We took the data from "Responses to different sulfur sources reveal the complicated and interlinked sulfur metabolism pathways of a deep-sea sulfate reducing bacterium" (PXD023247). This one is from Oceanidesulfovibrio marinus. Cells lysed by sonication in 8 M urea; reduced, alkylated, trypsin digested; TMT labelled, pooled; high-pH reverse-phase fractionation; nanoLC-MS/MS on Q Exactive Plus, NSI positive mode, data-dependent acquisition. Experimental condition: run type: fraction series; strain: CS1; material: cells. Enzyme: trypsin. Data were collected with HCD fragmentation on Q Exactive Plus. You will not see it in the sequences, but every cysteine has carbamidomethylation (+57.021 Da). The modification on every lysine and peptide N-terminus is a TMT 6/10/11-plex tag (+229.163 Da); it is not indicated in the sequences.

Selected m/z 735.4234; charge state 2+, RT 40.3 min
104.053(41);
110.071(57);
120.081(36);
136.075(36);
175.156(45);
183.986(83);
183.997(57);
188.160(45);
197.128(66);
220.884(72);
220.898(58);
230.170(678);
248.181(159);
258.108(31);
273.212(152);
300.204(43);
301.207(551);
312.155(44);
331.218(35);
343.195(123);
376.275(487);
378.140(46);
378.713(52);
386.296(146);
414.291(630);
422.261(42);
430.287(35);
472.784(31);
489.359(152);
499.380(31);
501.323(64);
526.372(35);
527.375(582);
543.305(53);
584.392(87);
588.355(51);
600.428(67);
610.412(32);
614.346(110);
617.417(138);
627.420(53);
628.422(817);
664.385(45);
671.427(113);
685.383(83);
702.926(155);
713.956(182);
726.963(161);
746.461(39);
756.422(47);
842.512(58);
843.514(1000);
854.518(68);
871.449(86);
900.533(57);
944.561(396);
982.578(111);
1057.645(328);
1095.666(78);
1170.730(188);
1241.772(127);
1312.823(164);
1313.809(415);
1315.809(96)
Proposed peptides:
* SLAYAFPDK - 90%
Mods: only the fixed ones; Calculated monoisotopic mass: 1468.8332 Da; Mass error: -0.6 ppm; Intensity explained: 14%; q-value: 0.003; Protein match: DNA-binding protein (DQK91_02455, A0A6P1ZLI1); Residues: 47-55; Order not shown by the fragments: S1-L2, A5-F6, P7-D8
Fragment assignments:
104.053(41) (unknown);
110.071(57) (unknown);
120.081(36) (imm. F);
136.075(36) (imm. Y);
175.156(45) (unknown);
183.986(83) (unknown);
183.997(57) (unknown);
188.160(45) (unknown);
197.128(66) (unknown);
220.884(72) (unknown);
220.898(58) (unknown);
230.170(678) (whole tag);
248.181(159) (unknown);
258.108(31) (unknown);
273.212(152) (unknown);
300.204(43) (unknown);
301.207(551) (unknown);
312.155(44) (unknown);
331.218(35) (unknown);
343.195(123) (unknown);
376.275(487) (y1);
378.140(46) (unknown);
378.713(52) (unknown);
386.296(146) (unknown);
414.291(630) (unknown);
422.261(42) (unknown);
430.287(35) (b2);
472.784(31) (unknown);
489.359(152) (unknown);
499.380(31) (unknown);
501.323(64) (b3);
526.372(35) (unknown);
527.375(582) (unknown);
543.305(53) (unknown);
584.392(87) (unknown);
588.355(51) (y3);
600.428(67) (unknown);
610.412(32) (unknown);
614.346(110) (unknown);
617.417(138) (unknown);
627.420(53) (unknown);
628.422(817) (unknown);
664.385(45) (b4);
671.427(113) (unknown);
685.383(83) (unknown);
702.926(155) (unknown);
713.956(182) (unknown);
726.963(161) (unknown);
746.461(39) (unknown);
756.422(47) (unknown);
842.512(58) (unknown);
843.514(1000) (unknown);
854.518(68) (unknown);
871.449(86) (unknown);
900.533(57) (unknown);
944.561(396) (unknown);
982.578(111) (unknown);
1057.645(328) (unknown);
1095.666(78) (unknown);
1170.730(188) (unknown);
1241.772(127) (unknown);
1312.823(164) (unknown);
1313.809(415) (unknown);
1315.809(96) (unknown)
Apparently also in the isolation window: AILTPEQLK [z=2] - b2 414.291, y2 489.359, b3 527.375, y3 617.417, b4 628.422, y4 746.461, y5 843.514, b6 854.518, y6 944.561, b7 982.578, y7 1057.645, b8 1095.666, y8 1170.730